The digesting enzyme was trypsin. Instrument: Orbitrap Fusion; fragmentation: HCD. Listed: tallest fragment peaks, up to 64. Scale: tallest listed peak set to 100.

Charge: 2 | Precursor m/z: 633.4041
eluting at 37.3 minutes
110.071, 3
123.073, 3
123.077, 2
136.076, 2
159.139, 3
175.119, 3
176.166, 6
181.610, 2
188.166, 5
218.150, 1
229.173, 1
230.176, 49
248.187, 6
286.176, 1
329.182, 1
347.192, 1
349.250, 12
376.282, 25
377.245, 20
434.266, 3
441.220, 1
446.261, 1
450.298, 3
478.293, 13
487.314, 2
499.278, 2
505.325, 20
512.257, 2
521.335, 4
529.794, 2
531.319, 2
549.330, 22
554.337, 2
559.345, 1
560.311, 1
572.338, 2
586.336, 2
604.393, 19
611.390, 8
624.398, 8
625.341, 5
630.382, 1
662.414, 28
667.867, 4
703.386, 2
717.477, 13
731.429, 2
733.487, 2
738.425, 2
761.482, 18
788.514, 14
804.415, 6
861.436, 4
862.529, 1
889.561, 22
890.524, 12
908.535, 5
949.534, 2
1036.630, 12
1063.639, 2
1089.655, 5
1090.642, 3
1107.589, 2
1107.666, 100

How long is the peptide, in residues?
The peptide has 7 residues.

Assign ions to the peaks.
349.250,a(1)
376.282,y(1)
377.245,b(1)
450.298,a(2)
478.293,b(2)
487.314,y(2)-H2O
505.325,y(2)
521.335,a(3)
531.319,b(3)-H2O
549.330,b(3)
604.393,y(3)
624.398,prec-H2O 2+
662.414,b(4)
717.477,y(4)
733.487,a(5)
761.482,b(5)
788.514,y(5)
862.529,a(6)
889.561,y(6)
890.524,b(6)

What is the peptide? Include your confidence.
* (+229.16)-FTALVEK(+229.16) 99%

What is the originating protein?
Large ribosomal subunit protein bL20 (rplT, P0A7L5), residues 106 to 112.

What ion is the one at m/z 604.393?
Identity of m/z 604.393: y(3) - the last 3 residues (VEK), charge 1+.